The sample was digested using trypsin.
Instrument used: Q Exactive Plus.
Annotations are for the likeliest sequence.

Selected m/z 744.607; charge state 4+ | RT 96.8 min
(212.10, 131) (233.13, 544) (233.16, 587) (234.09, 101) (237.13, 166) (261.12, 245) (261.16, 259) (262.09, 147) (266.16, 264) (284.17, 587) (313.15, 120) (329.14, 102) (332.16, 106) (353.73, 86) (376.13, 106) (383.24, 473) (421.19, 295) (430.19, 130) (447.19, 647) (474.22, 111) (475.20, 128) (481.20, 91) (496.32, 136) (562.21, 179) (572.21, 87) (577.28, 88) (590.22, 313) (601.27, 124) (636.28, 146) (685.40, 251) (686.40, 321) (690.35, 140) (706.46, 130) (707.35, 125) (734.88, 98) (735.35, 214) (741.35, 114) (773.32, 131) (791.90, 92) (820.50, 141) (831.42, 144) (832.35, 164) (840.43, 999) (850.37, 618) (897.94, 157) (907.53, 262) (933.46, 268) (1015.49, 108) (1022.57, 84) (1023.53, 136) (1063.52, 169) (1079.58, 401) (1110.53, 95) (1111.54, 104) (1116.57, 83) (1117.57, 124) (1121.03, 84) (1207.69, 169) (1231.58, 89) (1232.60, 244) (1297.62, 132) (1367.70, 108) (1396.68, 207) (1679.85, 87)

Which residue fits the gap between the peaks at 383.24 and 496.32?
The gap comes to 113.08. The residue that fits is leucine or isoleucine (L/I), residue mass 113.08.

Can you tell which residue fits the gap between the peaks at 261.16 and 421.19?
Observed difference: 160.03. Matching residue: cysteine (C) with carbamidomethylation. Residue mass: 160.03.

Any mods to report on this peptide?
Yes. Modification entry: carbamidomethylation on C3 and carbamidomethylation on C16.

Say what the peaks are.
284.17 -> y2 +HK; 383.24 -> y3 +V; 496.32 -> y4 +I; 706.46 -> y6 +PL; 353.73 -> y6^2+; 820.50 -> y8 +GG; 907.53 -> y9 +S; 1022.57 -> y10 +D; 1079.58 -> y11 +G; 1207.69 -> y12 +K; 1367.70 -> y13 +C(cam); 734.88 -> y14^2+ +T; 791.90 -> y15^2+ +N; 1679.85 -> y16 +P; 840.43 -> y16^2+; 897.94 -> y17^2+ +D; 933.46 -> y18^2+ +A; 1063.52 -> y20^2+ +PY; 1121.03 -> y21^2+ +D; 261.16 -> b2 +FL; 421.19 -> b3 +C(cam); 636.28 -> b6 +TGG; 735.35 -> b7 +V; 850.37 -> b8 +D; 266.16 -> y2-H2O; 831.42 -> y16-H2O^2+; 832.35 -> b8-H2O; 233.16 -> a2; 707.35 -> a7; 212.10 -> internal-PN; 233.13 -> internal-PY-CO; 234.09 -> internal-C(cam)T-CO; 237.13 -> internal-VH; 261.12 -> internal-PY; 262.09 -> internal-C(cam)T; 313.15 -> internal-PNT; 329.14 -> internal-GGVD; 332.16 -> internal-PYA; 376.13 -> internal-NTC(cam); 447.19 -> internal-DPYA; 601.27 -> internal-PNTC(cam)K

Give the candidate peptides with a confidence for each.
FLC(cam)TGGVDPYADPNTC(cam)KGDSGGPLIVHK (prob. 99%)

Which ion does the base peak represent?
Ion: y16^2+. m/z: 840.43. Corresponds to the last 16 residues (PNTCKGDSGGPLIVHK), charge 2+.

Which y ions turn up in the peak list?
y2, y3, y4, y6, y8, y9, y10, y11, y12, y13, y14, y15, y16, y17, y18, y20 and y21.

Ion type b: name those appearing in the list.
b2, b3, b6, b7 and b8.

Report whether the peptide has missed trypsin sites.
1 altogether: after K17.